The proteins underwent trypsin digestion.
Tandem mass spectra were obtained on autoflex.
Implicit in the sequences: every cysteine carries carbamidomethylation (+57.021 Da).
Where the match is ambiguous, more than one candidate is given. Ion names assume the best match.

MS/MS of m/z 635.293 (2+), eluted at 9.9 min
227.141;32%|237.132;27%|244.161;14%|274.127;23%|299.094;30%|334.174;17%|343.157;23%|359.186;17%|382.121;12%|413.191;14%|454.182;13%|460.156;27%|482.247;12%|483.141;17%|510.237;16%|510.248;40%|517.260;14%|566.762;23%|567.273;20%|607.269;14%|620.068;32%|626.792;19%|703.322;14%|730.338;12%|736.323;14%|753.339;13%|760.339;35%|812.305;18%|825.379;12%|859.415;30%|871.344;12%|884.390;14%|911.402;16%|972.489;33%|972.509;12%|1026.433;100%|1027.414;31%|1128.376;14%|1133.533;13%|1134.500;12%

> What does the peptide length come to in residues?
The peptide is 12 residues long.

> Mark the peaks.
244.161 y2 +PK, 359.186 y3 +D, 517.260 y5 +AS, 703.322 y7 +GE, 760.339 y8 +G, 859.415 y9 +V, 972.509 y10 +L, 566.762 y11²⁺ +C, 510.248 b4, 567.273 b5 +G, 753.339 b7 +GE, 911.402 b9 +AS, 1026.433 b10 +D, 227.141 y2-NH3, 343.157 y7-H2O²⁺, 626.792 precursor-NH3²⁺

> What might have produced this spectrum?
HCLVGGEASDPK (confidence 0.99)